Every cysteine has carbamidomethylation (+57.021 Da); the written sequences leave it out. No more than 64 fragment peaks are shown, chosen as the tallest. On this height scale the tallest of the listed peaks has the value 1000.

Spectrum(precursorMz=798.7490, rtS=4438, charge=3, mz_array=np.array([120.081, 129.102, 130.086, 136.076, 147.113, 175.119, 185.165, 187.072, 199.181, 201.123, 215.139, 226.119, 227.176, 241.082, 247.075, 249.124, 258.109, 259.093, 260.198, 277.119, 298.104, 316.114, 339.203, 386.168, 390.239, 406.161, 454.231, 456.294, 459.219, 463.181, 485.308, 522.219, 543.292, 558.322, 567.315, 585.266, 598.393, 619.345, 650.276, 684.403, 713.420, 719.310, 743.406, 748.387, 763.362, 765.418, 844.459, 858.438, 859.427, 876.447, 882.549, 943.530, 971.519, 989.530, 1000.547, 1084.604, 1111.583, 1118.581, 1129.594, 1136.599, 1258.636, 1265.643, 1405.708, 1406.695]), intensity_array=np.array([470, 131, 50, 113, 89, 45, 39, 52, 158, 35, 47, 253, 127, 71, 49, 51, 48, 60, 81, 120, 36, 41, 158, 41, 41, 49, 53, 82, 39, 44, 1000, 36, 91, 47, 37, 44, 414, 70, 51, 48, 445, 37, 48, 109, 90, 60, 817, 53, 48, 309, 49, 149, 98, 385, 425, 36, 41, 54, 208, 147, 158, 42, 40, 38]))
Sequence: LLYTQEQLFEEGVMDLPQIK
Estimated confidence: confident, 99%
Alternative assignments: n/a
Mods: none | Molecular formula: C109H172N24O34S | Calculated mass: 2393.2188 Da | Error: +2.6 ppm | Intensity explained: 89% | Bonds covered: 16 of 19 | Measured neutral mass: 2393.225 Da | Residues whose order the peaks leave open: T4-Q5, P17-Q18
Peak assignments: 120.081 (imm(F)) | 129.102 (y1-H2O) | 130.086 (y1-NH3) | 136.076 (imm(Y)) | 147.113 (y1) | 187.072 (internal EG) | 199.181 (a2) | 226.119 (internal PQ) | 227.176 (b2) | 241.082 (internal EE-H2O) | 247.075 (internal MD) | 249.124 (internal FE-CO) | 258.109 (internal QE) | 259.093 (internal EE) | 260.198 (y2) | 277.119 (internal FE) | 298.104 (internal EEG-H2O) | 316.114 (internal EEG) | 339.203 (internal LPQ) | 386.168 (internal QEQ) | 390.239 (b3) | 406.161 (internal FEE) | 454.231 (internal DLPQ) | 463.181 (internal FEEG) | 485.308 (y4) | 522.219 (internal YTQE) | 598.393 (y5) | 619.345 (b5) | 713.420 (y6) | 748.387 (b6) | 844.459 (y7) | 858.438 (b7-H2O) | 859.427 (b7-NH3) | 876.447 (b7) | 943.530 (y8) | 971.519 (b8-H2O) | 989.530 (b8) | 1000.547 (y9) | 1111.583 (y10-H2O) | 1118.581 (b9-H2O) | 1129.594 (y10) | 1136.599 (b9) | 1258.636 (y11) | 1265.643 (b10) | 1405.708 (y12)

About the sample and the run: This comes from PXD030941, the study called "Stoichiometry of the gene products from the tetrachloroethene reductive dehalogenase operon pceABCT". Sonication lysis, ultracentrifugation into soluble and membrane fractions, RapiGest, reduction/alkylation, Trypsin/LysC digestion, C18 stage tip; nanoLC C18 150 min gradient on Orbitrap Exploris 480, DDA top10 HCD. Peptides were generated by digestion with trypsin. Instrument used: Orbitrap Exploris 480.